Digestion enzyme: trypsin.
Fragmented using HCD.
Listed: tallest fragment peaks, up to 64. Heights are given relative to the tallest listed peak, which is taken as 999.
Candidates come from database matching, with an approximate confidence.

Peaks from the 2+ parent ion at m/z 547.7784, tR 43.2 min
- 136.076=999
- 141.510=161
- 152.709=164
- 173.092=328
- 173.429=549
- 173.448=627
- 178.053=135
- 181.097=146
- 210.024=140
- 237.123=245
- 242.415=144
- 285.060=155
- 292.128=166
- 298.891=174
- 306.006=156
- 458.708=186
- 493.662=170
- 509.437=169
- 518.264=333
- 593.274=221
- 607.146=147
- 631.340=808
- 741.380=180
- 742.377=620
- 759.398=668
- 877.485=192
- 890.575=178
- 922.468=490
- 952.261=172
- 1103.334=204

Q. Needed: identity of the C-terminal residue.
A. K (lysine).

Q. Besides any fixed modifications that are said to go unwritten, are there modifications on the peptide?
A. No, there is none to report.

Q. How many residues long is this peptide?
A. 9 residues.

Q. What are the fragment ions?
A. immonium Y = 136.08, y5 = 631.34, y6 = 759.40, y6-NH3 = 742.38, y7 = 922.47, b2 = 173.09, y6-H2O = 741.38, YQ internal = 292.13

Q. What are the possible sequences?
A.
* ATYQLNQEK: 99%